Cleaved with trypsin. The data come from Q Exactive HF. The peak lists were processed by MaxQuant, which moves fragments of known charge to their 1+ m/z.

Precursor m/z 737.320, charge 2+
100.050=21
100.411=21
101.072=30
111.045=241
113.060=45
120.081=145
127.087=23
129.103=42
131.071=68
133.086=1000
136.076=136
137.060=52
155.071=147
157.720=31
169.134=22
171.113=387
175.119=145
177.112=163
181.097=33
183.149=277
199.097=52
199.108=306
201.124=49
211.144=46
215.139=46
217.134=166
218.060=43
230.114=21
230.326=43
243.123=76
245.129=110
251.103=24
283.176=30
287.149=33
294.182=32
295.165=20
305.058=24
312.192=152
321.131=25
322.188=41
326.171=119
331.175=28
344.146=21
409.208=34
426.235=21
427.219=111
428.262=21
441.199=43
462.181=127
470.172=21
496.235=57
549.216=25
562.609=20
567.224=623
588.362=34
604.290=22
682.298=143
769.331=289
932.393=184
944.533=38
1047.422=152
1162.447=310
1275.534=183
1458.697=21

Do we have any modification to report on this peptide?
Yes, the peptide carries propionamide on C10.

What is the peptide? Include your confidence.
TPLDDYSGEC(+71.04)FR, probable

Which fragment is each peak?
120.081 (imm. F), 136.076 (imm. Y), 171.113 (a2), 175.119 (y1), 181.097 (b2-H2O), 183.149 (int. PL-CO), 199.108 (b2), 211.144 (int. PL), 251.103 (int. YS), 294.182 (b3-H2O), 312.192 (b3), 322.188 (y2), 326.171 (int. PLD), 344.146 (int. LDD), 409.208 (b4-H2O), 427.219 (b4), 441.199 (int. PLDD), 496.235 (y3), 682.298 (y5), 769.331 (y6), 932.393 (y7), 1047.422 (y8), 1162.447 (y9), 1275.534 (y10)

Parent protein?
DEAH (Asp-Glu-Ala-His) box polypeptide 37 (Dhx37, Q6NZL1), residues 443 to 454.